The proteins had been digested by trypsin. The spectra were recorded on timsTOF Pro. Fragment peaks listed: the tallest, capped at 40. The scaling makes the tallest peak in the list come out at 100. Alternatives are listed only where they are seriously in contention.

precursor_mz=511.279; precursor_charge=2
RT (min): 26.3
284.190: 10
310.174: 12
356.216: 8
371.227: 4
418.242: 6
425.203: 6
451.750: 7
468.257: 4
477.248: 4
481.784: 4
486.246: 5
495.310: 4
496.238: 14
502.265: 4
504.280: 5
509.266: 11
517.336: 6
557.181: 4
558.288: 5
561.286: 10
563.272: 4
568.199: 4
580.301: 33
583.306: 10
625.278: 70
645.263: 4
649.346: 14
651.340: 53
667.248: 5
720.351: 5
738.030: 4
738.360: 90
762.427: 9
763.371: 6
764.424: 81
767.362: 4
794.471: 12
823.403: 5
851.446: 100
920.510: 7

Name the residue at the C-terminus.
Lysine (K).

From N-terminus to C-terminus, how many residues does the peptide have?
11 amino acid residues.

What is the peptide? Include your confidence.
#1 TGVLAAFASGK (99%)

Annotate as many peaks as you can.
764.424 (y8); 651.340 (y7); 580.301 (y6); 509.266 (y5); 920.510 (y10); 451.750 (y10-H2O++); 371.227 (b4); 563.272 (y6-NH3)

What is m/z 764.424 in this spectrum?
What appears at m/z 764.424 is y8, namely the last 8 residues (LAAFASGK), charge 1+.